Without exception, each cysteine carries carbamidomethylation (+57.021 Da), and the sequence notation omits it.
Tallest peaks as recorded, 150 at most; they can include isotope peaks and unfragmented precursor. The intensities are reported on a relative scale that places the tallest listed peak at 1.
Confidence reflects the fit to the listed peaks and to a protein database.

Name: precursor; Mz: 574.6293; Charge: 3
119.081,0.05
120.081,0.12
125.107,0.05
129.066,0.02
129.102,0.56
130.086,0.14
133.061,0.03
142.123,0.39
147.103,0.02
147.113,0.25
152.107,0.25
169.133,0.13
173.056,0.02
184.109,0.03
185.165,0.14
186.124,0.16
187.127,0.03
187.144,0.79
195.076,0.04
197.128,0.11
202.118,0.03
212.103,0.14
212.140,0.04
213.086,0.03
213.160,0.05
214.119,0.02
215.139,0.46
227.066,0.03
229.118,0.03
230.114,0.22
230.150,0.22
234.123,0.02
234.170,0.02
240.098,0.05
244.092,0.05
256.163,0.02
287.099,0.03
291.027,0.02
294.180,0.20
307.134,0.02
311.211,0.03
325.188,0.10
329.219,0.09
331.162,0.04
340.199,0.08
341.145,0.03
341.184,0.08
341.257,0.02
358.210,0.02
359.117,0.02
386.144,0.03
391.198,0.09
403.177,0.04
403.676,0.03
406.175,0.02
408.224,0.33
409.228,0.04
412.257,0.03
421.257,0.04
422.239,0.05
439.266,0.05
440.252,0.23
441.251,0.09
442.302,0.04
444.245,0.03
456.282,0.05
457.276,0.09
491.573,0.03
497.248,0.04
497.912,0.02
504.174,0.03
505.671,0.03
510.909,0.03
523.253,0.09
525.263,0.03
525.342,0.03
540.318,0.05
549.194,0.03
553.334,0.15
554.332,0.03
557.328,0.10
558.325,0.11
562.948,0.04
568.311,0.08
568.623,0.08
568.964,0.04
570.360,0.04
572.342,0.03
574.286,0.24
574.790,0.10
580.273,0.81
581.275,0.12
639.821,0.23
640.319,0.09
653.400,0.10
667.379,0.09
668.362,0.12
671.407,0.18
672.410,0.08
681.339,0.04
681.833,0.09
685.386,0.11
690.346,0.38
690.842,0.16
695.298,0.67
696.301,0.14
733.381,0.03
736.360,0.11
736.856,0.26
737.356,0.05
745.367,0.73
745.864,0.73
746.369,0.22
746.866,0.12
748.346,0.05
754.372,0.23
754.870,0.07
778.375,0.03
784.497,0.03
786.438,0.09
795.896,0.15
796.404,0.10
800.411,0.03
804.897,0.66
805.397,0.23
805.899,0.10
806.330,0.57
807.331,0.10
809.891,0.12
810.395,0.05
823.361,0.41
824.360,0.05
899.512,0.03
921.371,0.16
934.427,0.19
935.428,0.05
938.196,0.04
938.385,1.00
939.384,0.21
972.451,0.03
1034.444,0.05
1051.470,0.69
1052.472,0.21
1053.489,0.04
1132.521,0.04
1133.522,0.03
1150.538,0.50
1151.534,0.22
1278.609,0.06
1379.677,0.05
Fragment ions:
120.08  Imm-F
129.10  y(1)-H2O
130.09  y(1)-NH3
147.11  y(1)
173.06  internal DG
185.17  internal VI-CO
187.14  a(2)
197.13  b(2)-H2O
202.12  internal TQ-CO
212.10  internal TQ-H2O
212.14  internal TK-H2O
213.16  internal VI
215.14  b(2)
229.12  internal ID
230.11  internal TQ
230.15  internal TK
244.09  internal DQ
287.10  internal GDN
294.18  y(2)
311.21  internal TKV-H2O
325.19  b(3)-H2O
329.22  internal TKV
331.16  internal TQT
340.20  internal QTK-H2O
341.26  internal KVI
358.21  internal QTK
359.12  internal DQD
391.20  y(3)-NH3
403.18  y(7)-H2O^2+
403.68  y(7)-H2O^2+ isotope
408.22  y(3)
409.23  y(3) isotope
442.30  internal TKVI
444.25  b(4)
456.28  internal KVID
457.28  internal QTKV
523.25  y(4)
568.62  parent-H2O^3+
572.34  b(5)
580.27  y(5)
581.28  y(5) isotope
639.82  y(11)^2+
640.32  y(11)^2+ isotope
653.40  b(6)-H2O
671.41  b(6)
672.41  b(6) isotope
681.34  y(12)-H2O^2+
681.83  y(12)-NH3^2+
690.35  y(12)^2+
690.84  y(12)^2+ isotope
695.30  y(6)
696.30  y(6) isotope
745.37  y(13)-H2O^2+
745.86  y(13)-H2O^2+ isotope
746.37  y(13)-H2O^2+ 2nd isotope
746.87  y(13)-H2O^2+ 3rd isotope
754.37  y(13)^2+
754.87  y(13)^2+ isotope
784.50  b(7)
795.90  y(14)-H2O^2+
796.40  y(14)-H2O^2+ isotope
804.90  y(14)^2+
805.40  y(14)^2+ isotope
805.90  y(14)^2+ 2nd isotope
806.33  y(7)-NH3
807.33  y(7)-NH3 isotope
823.36  y(7)
824.36  y(7) isotope
899.51  b(8)
938.39  y(8)
939.38  y(8) isotope
1034.44  y(9)-NH3
1051.47  y(9)
1052.47  y(9) isotope
1132.52  y(10)-H2O
1133.52  y(10)-H2O isotope
1150.54  y(10)
1151.53  y(10) isotope
1379.68  y(12)
Sequence: LTQTKVIDQDGDNFK
Assignment confidence: confident, 99%
Other candidates: n/a
Elemental formula: C74H120N20O27; Monoisotopic mass: 1720.8632 Da; Precursor error: +1.7 ppm; Bond coverage: 14 of 14; Taxon: Homo sapiens; Measured neutral mass: 1720.866 Da; Residues whose order the peaks leave open: none

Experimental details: Sample: Homo sapiens. Enzyme used for proteolysis: trypsin. Acquired with HCD fragmentation.